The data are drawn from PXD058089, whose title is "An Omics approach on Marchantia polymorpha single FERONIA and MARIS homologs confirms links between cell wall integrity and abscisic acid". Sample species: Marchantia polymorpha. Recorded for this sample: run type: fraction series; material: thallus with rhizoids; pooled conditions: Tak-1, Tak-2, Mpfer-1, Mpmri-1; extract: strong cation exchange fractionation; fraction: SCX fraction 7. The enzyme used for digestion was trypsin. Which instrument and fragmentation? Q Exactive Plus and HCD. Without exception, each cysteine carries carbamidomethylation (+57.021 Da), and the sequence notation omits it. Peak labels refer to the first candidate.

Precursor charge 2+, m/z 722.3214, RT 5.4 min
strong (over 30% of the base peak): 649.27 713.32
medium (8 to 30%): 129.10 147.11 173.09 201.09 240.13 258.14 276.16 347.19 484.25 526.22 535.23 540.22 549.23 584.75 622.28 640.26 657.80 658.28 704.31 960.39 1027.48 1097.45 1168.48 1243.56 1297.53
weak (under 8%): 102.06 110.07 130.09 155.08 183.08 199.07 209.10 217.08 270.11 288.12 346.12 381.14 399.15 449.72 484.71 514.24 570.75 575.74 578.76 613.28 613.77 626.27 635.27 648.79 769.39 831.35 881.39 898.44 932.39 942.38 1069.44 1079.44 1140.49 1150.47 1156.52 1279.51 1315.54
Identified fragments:
m/z 147.11: y1 +K
m/z 276.16: y2 +E
m/z 347.19: y3 +A
m/z 484.25: y4 +H
m/z 769.39: y6 +RE
m/z 898.44: y7 +E
m/z 449.72: y7++
m/z 1027.48: y8 +E
m/z 514.24: y8++
m/z 1156.52: y9 +E
m/z 578.76: y9++
m/z 1243.56: y10 +S
m/z 622.28: y10++
m/z 657.80: y11++ +A
m/z 201.09: b2 +EA
m/z 288.12: b3 +S
m/z 831.35: b7
m/z 960.39: b8 +E
m/z 1097.45: b9 +H
m/z 549.23: b9++
m/z 1168.48: b10 +A
m/z 584.75: b10++
m/z 1297.53: b11 +E
m/z 649.27: b11++
m/z 129.10: y1-H2O
m/z 130.09: y1-NH3
m/z 258.14: y2-H2O
m/z 613.77: y10-NH3++
m/z 648.79: y11-H2O++
m/z 183.08: b2-H2O
m/z 270.11: b3-H2O
m/z 399.15: b4-H2O
m/z 942.38: b8-H2O
m/z 1079.44: b9-H2O
m/z 540.22: b9-H2O++
m/z 1150.47: b10-H2O
m/z 575.74: b10-H2O++
m/z 1279.51: b11-H2O
m/z 640.26: b11-H2O++
m/z 102.06: a1
m/z 173.09: a2
m/z 932.39: a8
m/z 1140.49: a10
m/z 713.32: prec-H2O++
m/z 199.07: int SE-H2O
m/z 209.10: int HA
m/z 217.08: int SE
m/z 346.12: int SEE
m/z 110.07: imm H
Ranking:
  EASEEEREHAEK - 99%
Modifications: none; Calculated mass: 1442.6274 Da; Protein match: Ferritin (AXG93_4019s1050, A0A176WMX0); Location: 137-148; Protein's organism: Marchantia polymorpha; Order not shown by the fragments: none